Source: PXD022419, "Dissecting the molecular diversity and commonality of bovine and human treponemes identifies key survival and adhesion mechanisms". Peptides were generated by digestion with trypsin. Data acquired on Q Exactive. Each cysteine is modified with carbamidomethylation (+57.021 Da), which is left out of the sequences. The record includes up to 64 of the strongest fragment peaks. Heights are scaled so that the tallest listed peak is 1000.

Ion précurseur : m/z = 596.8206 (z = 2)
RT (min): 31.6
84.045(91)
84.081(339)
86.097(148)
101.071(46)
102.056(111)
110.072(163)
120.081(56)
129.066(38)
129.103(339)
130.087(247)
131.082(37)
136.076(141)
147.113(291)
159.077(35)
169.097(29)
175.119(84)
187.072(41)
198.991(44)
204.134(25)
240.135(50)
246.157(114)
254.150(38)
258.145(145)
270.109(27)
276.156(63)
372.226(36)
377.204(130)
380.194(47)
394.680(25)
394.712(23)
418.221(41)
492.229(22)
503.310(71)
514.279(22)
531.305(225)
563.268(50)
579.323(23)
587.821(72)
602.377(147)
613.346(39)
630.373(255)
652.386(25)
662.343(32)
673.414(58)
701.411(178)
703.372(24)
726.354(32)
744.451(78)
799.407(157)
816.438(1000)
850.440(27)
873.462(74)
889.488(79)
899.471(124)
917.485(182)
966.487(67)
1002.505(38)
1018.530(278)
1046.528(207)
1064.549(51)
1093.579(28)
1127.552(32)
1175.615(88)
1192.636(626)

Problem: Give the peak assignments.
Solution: 147.113 y1 +K, 276.156 y2 +E, 377.204 y3 +T, 492.229 y4 +D, 563.268 y5 +A, 418.221 b3 +RFN, 531.305 b4 +I, 630.373 b5 +V, 701.411 b6 +A, 816.438 b7 +D, 917.485 b8 +T, 1046.528 b9 +E, 129.103 y1-18, 130.087 y1-17, 258.145 y2-18, 1018.530 y9-18, 514.279 b4-17, 613.346 b5-17, 799.407 b7-17, 899.471 b8-18, 503.310 a4, 602.377 a5, 673.414 a6, 889.488 a8, 587.821 p-18^2+, 1192.636 p, 159.077 int(AD-28), 187.072 int(AD), 84.045 imm(E-18), 84.081 imm(K-17), 86.097 imm(L/I), 102.056 imm(E), 120.081 imm(F)

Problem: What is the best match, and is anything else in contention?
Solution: RFNIVADTEK 0.99

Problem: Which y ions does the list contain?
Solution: y1, y2, y3, y4 and y5.

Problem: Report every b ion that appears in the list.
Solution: b3, b4, b5, b6, b7, b8 and b9.

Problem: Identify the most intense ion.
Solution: Ion b7 is the peak at m/z 816.438: the first 7 residues (RFNIVAD), charge 1+.

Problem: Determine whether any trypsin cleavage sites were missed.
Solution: Count: 1. Location: after R1.